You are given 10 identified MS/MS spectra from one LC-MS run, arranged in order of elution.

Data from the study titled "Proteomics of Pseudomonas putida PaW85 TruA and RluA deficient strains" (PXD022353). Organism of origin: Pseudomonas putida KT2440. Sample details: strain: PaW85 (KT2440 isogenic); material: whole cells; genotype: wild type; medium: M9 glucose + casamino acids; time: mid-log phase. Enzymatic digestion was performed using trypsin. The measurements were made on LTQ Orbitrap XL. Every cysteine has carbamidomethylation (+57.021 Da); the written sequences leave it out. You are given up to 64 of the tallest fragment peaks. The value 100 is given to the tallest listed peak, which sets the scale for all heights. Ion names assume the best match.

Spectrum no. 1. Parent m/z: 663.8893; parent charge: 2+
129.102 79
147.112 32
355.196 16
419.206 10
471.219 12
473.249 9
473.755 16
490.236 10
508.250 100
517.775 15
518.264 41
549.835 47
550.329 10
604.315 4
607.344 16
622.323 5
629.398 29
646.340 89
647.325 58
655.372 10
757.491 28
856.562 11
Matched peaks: [(129.102, "y1-H2O"), (147.112, "y1"), (355.196, "PVAS internal"), (471.219, "b4"), (549.835, "y10++"), (607.344, "y11++"), (629.398, "y6"), (655.372, "p-NH3++"), (757.491, "y7"), (856.562, "y8")]
Call: IDNQVKPVASKK
Certainty: 99%
PTMs: none | Calculated monoisotopic mass: 1325.7667 Da | Precursor error: -2.0 ppm | Precursor neutral mass: 1325.764 Da

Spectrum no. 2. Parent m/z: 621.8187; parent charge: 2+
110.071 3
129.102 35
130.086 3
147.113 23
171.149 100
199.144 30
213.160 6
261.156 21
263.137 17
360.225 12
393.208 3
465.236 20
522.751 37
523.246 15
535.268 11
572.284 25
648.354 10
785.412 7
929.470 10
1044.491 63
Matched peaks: [(110.071, "immonium H"), (129.102, "y1-H2O"), (130.086, "y1-NH3"), (147.113, "y1"), (171.149, "a2"), (199.144, "b2"), (393.208, "y7++"), (465.236, "y9++"), (522.751, "y10++"), (535.268, "y5"), (572.284, "y11++"), (648.354, "y6"), (785.412, "y7"), (929.470, "y9"), (1044.491, "y10")]
Call: VVDGSHLASTEK
Certainty: 99%
PTMs: none | Calculated monoisotopic mass: 1241.6252 Da | Precursor error: -1.9 ppm | Precursor neutral mass: 1241.623 Da

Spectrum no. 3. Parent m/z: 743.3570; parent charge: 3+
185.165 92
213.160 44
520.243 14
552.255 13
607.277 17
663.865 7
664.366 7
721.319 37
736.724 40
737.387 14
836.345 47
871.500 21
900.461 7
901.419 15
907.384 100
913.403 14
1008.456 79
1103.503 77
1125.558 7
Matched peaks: [(185.165, "a2"), (213.160, "b2"), (520.243, "y5"), (552.255, "y11++"), (607.277, "y6"), (721.319, "y7"), (836.345, "y8"), (907.384, "y9"), (1008.456, "y19++"), (1103.503, "y11"), (1125.558, "b10")]
Call: IVSQGYGKEYPVADNSSNSGR
Certainty: 90%
PTMs: none | Calculated monoisotopic mass: 2227.0505 Da | Precursor error: -0.6 ppm | Precursor neutral mass: 2227.049 Da

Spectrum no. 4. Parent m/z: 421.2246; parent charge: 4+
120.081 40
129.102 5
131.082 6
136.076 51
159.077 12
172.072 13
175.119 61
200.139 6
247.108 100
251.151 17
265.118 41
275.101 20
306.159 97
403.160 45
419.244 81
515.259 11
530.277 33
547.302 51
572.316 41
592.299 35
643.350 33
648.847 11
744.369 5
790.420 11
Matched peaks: [(120.081, "immonium F"), (129.102, "y1-H2O"), (131.082, "a2"), (159.077, "b2"), (515.259, "y9-NH3++"), (572.316, "y5"), (592.299, "y10++"), (643.350, "y6"), (648.847, "y11++"), (790.420, "y7")]
Call: TGNLLHQQFAGRPDK
Certainty: 90%
PTMs: none | Calculated monoisotopic mass: 1680.8696 Da | Precursor error: -0.2 ppm | Precursor neutral mass: 1680.869 Da

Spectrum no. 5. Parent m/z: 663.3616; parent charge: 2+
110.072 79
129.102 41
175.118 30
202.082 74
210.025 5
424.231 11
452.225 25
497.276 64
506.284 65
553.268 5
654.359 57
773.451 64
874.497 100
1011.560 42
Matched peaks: [(110.072, "immonium H"), (175.118, "y1"), (202.082, "b2"), (424.231, "a4"), (452.225, "b4"), (497.276, "y9-H2O++"), (506.284, "y9++"), (553.268, "b5"), (654.359, "p-H2O++"), (773.451, "y7"), (874.497, "y8"), (1011.560, "y9")]
Call: SNIHTGSVLIER
Certainty: 90%
PTMs: none | Calculated monoisotopic mass: 1324.7099 Da | Precursor error: -1.0 ppm | Precursor neutral mass: 1324.709 Da

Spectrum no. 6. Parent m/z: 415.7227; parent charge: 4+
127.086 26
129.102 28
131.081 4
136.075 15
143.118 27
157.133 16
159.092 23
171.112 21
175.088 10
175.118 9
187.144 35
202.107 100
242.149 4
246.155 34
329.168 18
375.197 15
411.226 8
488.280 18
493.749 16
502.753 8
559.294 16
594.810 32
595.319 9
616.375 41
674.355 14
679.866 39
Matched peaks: [(143.118, "a2"), (171.112, "b2"), (175.118, "y1"), (242.149, "GLA internal"), (246.155, "y2"), (375.197, "y3"), (411.226, "p-H2O++++"), (493.749, "y8-H2O++"), (502.753, "y8++"), (559.294, "y9++"), (594.810, "y10++"), (679.866, "y12++")]
Call: VAMGLALEEKDKEAR
Certainty: 99%
PTMs: none | Calculated monoisotopic mass: 1658.8662 Da | Precursor error: -2.7 ppm | Precursor neutral mass: 1658.862 Da

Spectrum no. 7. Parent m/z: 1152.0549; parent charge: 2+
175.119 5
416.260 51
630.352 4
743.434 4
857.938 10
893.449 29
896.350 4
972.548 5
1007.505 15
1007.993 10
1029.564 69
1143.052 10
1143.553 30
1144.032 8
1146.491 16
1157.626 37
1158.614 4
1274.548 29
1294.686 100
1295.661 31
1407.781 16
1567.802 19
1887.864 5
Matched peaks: [(175.119, "y1"), (416.260, "y4"), (630.352, "y6"), (743.434, "y7"), (857.938, "y16++"), (893.449, "y17++"), (896.350, "b8"), (972.548, "y10"), (1007.505, "y19++"), (1029.564, "y11"), (1143.052, "p-H2O++"), (1143.553, "p-NH3++"), (1146.491, "b10"), (1157.626, "y12"), (1274.548, "b11"), (1294.686, "y13"), (1407.781, "y14"), (1567.802, "y15"), (1887.864, "b18")]
Call: SSDIDAFCIHQGSAAIVDAVAR
Certainty: 99%
PTMs: only the fixed ones | Calculated monoisotopic mass: 2302.1012 Da | Precursor error: -2.6 ppm | Precursor neutral mass: 2302.095 Da

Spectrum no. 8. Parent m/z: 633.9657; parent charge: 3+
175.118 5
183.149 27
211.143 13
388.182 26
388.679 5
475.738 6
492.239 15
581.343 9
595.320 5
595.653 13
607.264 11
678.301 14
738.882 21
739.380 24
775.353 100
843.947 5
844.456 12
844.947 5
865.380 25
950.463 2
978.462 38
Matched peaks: [(175.118, "y1"), (388.182, "y6++"), (492.239, "y3"), (607.264, "y4"), (678.301, "y5"), (775.353, "y6"), (865.380, "b8"), (950.463, "a9"), (978.462, "b9")]
Call: AAQIDHDNLFPADMWR
Certainty: 90%
PTMs: none | Calculated monoisotopic mass: 1898.8734 Da | Precursor error: +1.0 ppm | Precursor neutral mass: 1898.875 Da

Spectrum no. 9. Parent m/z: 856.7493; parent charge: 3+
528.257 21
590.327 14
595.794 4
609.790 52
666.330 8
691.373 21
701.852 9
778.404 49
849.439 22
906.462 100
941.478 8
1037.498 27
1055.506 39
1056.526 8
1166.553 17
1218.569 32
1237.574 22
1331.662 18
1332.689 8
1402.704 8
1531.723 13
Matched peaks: [(528.257, "b9++"), (590.327, "y5"), (609.790, "b10++"), (666.330, "b11++"), (691.373, "y6"), (701.852, "b12++"), (778.404, "y7"), (849.439, "y8"), (906.462, "y9"), (941.478, "b8"), (1037.498, "y10"), (1055.506, "b9"), (1166.553, "y11"), (1218.569, "b10"), (1237.574, "y12"), (1331.662, "b11"), (1402.704, "b12"), (1531.723, "b13")]
Call: NAIREDLENYLAEMGASTSTNIR
Certainty: 99%
PTMs: none | Calculated monoisotopic mass: 2567.2286 Da | Precursor error: -1.0 ppm | Precursor neutral mass: 2567.226 Da

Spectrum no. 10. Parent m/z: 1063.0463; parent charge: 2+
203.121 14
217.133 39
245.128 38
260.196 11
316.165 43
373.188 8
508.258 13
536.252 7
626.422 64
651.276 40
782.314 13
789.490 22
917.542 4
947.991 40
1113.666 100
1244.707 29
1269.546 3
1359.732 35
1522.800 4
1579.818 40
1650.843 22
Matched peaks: [(203.121, "a2"), (217.133, "PF-CO internal"), (245.128, "PF internal"), (260.196, "y2"), (316.165, "PFA internal"), (373.188, "PFAG internal"), (536.252, "PFAGY internal"), (626.422, "y6"), (651.276, "PFAGYD internal"), (789.490, "y7"), (917.542, "y8"), (947.991, "y17++"), (1113.666, "y10"), (1244.707, "y11"), (1359.732, "y12"), (1522.800, "y13"), (1579.818, "y14"), (1650.843, "y15")]
Call: MVPFAGYDMPVQYPLGVLK
Certainty: 99%
PTMs: none | Calculated monoisotopic mass: 2124.0788 Da | Precursor error: -0.4 ppm | Precursor neutral mass: 2124.078 Da